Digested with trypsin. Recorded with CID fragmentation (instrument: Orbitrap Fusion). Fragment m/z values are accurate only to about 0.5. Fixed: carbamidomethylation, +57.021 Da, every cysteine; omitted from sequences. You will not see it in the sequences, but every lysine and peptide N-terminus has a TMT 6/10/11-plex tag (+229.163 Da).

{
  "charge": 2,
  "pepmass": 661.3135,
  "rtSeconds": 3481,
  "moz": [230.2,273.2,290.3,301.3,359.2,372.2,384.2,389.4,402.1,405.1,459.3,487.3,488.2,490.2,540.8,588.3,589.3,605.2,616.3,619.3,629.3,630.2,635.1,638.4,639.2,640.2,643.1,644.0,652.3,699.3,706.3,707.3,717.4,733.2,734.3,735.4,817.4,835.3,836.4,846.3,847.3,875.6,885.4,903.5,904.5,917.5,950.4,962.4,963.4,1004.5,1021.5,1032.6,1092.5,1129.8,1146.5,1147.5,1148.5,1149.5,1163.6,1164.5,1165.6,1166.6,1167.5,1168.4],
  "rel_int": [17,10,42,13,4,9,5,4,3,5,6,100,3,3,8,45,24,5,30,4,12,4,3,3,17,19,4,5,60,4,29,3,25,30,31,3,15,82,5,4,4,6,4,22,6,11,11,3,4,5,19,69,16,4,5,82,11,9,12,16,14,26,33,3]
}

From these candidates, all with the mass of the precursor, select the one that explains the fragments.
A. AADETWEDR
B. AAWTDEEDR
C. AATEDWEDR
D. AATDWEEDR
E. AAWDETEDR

Select A (AADETWEDR). Looking at matched b and y ions, we get 14 for A, 8 for B, 10 for C, 10 for D and 8 for E.

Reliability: 99%
Peak annotations:
ion	m/z
a1	273.2
y2	290.3
b1	301.3
b2	372.2
y3-NH3	402.1
a3	459.3
b3	487.3
b3 iso1	488.2
y4-NH3 or a4	588.3
y4	605.2
b4	616.3
p-H2O++	652.3
b5-H2O	699.3
y5	706.3
y5 iso1	707.3
b5	717.4
y6-H2O	817.4
y6	835.3
y6 iso1	836.4
a6	875.6
b6-H2O	885.4
b6	903.5
b6 iso1	904.5
y7	950.4
y8	1021.5
b7	1032.6
b8	1147.5
b8 iso1	1148.5